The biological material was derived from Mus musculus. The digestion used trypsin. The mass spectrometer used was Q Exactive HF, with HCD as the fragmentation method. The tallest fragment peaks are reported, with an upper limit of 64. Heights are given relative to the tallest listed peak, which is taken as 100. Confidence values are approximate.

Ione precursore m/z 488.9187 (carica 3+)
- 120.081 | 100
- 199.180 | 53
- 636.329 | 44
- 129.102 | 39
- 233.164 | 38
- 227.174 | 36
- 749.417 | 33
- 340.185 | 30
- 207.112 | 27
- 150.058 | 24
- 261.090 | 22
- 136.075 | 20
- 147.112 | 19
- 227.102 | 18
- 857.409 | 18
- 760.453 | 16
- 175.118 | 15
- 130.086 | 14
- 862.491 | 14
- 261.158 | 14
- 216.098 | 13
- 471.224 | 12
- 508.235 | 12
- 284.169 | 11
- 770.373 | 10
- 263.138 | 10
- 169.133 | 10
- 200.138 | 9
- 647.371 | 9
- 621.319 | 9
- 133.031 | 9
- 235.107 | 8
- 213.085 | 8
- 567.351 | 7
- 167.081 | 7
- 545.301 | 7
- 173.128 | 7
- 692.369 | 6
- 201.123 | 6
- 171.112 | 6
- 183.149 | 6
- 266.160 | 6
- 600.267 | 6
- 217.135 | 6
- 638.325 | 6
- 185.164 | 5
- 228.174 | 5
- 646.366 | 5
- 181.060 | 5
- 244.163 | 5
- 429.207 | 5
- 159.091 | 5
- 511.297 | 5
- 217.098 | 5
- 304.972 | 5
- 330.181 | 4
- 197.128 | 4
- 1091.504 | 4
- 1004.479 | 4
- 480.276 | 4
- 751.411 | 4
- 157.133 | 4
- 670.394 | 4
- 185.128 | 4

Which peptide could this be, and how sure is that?
LFLSFSGSDVQHK (very strong, 99%)

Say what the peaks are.
Imm-F 120.081
y(1)-H2O 129.102
a(2) 233.164
y(1) 147.112
y(8) 857.409
y(1)-NH3 130.086
b(2) 261.158
y(2) 284.169
y(7) 770.373
y(2)-H2O 266.160
y(8)^2 429.207
y(4) 511.297
y(10) 1091.504
y(9) 1004.479

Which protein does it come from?
Sorting nexin-8 (Snx8, Q8CFD4), residues 168 to 180.

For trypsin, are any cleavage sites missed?
None.